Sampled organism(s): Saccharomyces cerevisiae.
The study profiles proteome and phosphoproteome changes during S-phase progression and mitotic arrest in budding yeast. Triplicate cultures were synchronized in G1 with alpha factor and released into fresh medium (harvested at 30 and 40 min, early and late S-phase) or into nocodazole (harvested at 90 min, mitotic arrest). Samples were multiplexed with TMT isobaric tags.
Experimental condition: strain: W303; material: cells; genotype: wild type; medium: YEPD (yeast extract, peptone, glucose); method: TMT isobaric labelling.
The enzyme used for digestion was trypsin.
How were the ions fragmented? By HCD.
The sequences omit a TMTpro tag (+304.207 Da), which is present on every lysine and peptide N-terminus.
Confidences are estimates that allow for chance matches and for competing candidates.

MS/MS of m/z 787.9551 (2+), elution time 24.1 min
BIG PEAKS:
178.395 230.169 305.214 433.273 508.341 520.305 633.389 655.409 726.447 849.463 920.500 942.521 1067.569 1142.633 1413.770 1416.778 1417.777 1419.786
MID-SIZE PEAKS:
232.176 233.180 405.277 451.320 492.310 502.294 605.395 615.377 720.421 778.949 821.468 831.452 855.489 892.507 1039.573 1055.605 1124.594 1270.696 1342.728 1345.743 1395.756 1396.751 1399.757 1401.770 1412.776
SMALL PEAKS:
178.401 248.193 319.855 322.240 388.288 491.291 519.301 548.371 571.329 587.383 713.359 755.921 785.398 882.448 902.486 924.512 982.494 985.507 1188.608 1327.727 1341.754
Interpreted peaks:
942.521  y6
433.273  b1
920.500  b6
849.463  b5
726.447  y4
508.341  y2
520.305  b2
1067.569  b7
655.409  y3
1142.633  y8
633.389  b3
305.214  whole tag
451.320  y1
605.395  a3
720.421  b4
1055.605  y7
1124.594  b8
855.489  y5
405.277  a1
821.468  a5
778.949  precursor-H2O²⁺
1039.573  a7
831.452  b5-H2O
615.377  b3-H2O
892.507  a6
492.310  a2
502.294  b2-H2O
924.512  y6-H2O
902.486  b6-H2O
519.301  y7-H2O²⁺
Candidates, best first:
1. QSISEAFGK, 0.99
Mods: only the fixed ones; Elemental formula: C58[13C]14H117N13[15N]4O21; Mass error: -0.3 ppm; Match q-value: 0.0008; Taxon: Saccharomyces cerevisiae; Residues the ladder does not order: none